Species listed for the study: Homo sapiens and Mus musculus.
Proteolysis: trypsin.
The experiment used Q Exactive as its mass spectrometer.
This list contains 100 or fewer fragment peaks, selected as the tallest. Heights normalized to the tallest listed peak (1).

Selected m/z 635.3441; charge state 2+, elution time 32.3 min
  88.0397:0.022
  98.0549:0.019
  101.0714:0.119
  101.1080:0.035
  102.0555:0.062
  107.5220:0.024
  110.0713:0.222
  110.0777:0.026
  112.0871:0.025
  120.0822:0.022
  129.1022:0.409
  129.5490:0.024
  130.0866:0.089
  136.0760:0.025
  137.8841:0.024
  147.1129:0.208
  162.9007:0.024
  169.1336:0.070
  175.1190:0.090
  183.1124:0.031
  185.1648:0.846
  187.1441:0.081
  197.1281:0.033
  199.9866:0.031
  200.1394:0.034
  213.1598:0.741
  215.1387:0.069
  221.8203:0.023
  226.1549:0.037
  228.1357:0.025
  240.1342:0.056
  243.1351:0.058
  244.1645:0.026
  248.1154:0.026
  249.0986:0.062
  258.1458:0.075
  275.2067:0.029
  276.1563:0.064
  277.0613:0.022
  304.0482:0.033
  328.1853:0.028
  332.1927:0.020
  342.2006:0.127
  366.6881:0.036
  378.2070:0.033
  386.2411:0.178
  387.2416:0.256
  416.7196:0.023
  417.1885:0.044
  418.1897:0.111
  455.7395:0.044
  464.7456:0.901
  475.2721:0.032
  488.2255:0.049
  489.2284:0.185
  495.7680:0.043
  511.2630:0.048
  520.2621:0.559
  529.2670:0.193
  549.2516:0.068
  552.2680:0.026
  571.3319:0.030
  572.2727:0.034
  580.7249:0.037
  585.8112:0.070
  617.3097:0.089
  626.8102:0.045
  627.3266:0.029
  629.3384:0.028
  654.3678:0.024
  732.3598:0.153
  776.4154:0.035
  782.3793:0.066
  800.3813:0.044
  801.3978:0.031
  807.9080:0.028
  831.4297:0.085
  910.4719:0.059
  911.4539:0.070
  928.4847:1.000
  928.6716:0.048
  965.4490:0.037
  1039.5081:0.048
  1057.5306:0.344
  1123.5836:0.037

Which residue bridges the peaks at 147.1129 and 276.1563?
Observed 129.0434, residue mass 129.0426, matched to glutamate (E).

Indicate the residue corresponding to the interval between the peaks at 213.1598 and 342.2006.
Measured gap 129.0408 versus residue mass 129.0426: a match to glutamate (E).

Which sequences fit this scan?
VIEPVGNREEK (prob. 99%)

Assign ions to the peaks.
101.1080 → imm K
102.0555 → imm E
112.0871 → imm R-NH3
129.1022 → y1-H2O
130.0866 → y1-NH3
147.1129 → y1
169.1336 → int PV-CO
185.1648 → a2
197.1281 → int PV
213.1598 → b2
215.1387 → int IE-CO
243.1351 → int IE
258.1458 → y2-H2O
276.1563 → y2
342.2006 → b3
366.6881 → y6++
455.7395 → y8-H2O++
464.7456 → y8++
520.2621 → y9-H2O++
529.2670 → y9++
585.8112 → y10++
732.3598 → y6
831.4297 → y7
910.4719 → y8-H2O
911.4539 → y8-NH3
928.4847 → y8
1039.5081 → y9-H2O
1057.5306 → y9
1123.5836 → b10